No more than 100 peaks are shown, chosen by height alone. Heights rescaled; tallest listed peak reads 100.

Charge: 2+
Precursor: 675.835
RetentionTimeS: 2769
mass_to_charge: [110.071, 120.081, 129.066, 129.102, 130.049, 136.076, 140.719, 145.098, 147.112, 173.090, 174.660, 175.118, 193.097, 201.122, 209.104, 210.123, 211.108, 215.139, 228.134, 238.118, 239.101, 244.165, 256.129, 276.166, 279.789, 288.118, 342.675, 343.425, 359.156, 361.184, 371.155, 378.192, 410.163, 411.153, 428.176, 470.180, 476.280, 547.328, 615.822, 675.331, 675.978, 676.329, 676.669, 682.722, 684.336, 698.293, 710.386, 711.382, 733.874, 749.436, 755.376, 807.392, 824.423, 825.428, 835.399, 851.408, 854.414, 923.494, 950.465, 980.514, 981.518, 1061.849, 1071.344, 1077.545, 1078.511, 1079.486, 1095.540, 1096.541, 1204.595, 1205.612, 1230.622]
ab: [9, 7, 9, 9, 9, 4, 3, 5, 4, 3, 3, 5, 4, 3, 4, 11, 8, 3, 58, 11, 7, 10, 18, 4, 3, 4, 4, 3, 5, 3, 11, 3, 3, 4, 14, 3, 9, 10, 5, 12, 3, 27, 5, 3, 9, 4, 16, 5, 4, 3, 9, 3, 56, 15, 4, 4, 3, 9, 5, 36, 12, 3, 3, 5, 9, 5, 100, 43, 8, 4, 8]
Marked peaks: 129.066 a(1), 136.076 imm. Y, 175.118 y(1), 201.122 internal SI, 215.139 internal IT, 228.134 a(2), 238.118 b(2)-H2O, 239.101 b(2)-NH3, 256.129 b(2), 276.166 y(2), 371.155 b(3), 410.163 b(4)-H2O, 411.153 b(4)-NH3, 428.176 b(4), 476.280 y(4), 710.386 y(6), 807.392 y(7)-NH3, 824.423 y(7), 825.428 y(7) M+1, 923.494 y(8), 980.514 y(9), 981.518 y(9) M+1, 1078.511 y(10)-NH3, 1095.540 y(10), 1096.541 y(10) M+1
Proposed peptide: (ac)-NVDGVNYASITR 0.99
Modifications: acetylation on the N-terminus
Theoretical neutral mass: 1349.6575 Da
Matched intensity: 63%
Bonds covered: 8 of 11
Protein match: Cathepsin Z (CTSZ, Q9UBR2)
Measured neutral mass: 1349.655 Da

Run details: Biological source: Homo sapiens. The protease used was trypsin. Fragmentation technique: HCD.